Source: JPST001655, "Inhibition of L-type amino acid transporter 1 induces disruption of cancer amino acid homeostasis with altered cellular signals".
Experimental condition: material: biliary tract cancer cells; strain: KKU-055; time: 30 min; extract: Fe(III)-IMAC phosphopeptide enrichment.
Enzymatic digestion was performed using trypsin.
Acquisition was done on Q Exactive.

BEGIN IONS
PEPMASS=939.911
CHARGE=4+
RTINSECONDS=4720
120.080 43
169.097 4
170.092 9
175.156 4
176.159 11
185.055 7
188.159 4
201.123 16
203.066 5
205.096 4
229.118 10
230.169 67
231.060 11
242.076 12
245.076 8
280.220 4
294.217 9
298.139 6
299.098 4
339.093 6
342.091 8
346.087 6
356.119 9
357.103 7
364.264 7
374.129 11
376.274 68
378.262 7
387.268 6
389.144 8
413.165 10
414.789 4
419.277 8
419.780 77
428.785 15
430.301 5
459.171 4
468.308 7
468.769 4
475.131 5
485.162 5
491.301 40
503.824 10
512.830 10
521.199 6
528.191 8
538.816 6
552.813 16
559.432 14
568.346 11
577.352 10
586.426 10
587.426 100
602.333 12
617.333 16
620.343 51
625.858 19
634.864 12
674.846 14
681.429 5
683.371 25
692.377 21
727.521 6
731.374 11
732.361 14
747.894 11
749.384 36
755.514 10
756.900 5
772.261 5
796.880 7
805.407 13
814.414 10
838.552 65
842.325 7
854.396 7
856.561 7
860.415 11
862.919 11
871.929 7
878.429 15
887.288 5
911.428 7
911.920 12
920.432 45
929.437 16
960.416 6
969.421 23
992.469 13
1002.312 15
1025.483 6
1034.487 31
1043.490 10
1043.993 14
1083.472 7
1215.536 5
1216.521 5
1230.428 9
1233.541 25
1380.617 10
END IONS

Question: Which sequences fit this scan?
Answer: (tmt)-K(tmt)PAT(ph)PAEDDEDDDIDLFGS(ph)DNEEEDK(tmt)
Est. probability: 0.99

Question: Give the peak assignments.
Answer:
120.080	Imm-F
169.097	internal PA
201.123	internal DI-CO
203.066	internal DD-CO
205.096	internal FG
229.118	internal DI
230.169	intact tag
231.060	internal DD
245.076	internal ED
294.217	b1 2+
298.139	internal PAE
346.087	internal DDD
376.274	y1
378.262	b3 2+
413.165	internal PAED
419.780	b4-H3PO4 2+
459.171	internal DDDI
468.308	b5-H3PO4 2+
468.769	b4 2+
475.131	internal DDED
491.301	y2
503.824	b6-H3PO4 2+
528.191	internal PAEDD
552.813	b6 2+
559.432	a1
568.346	b7-H3PO4 2+
587.426	b1
602.333	y3-H2O
617.333	b7 2+
620.343	y3
625.858	b8-H3PO4 2+
674.846	b8 2+
683.371	b9-H3PO4 2+
727.521	a3
731.374	y4-H2O
732.361	b9 2+
747.894	b10-H3PO4 2+
749.384	y4
755.514	b3
796.880	b10 2+
805.407	b11-H3PO4 2+
838.552	b4-H3PO4
854.396	b11 2+
860.415	y5-H2O
862.919	b12-H3PO4 2+
878.429	y5
920.432	b13-H3PO4 2+
960.416	b13-H2O 2+
969.421	b13 2+
992.469	y6
1034.487	b15-H3PO4 2+
1083.472	b15 2+
1233.541	y9-H3PO4
1380.617	y10-H3PO4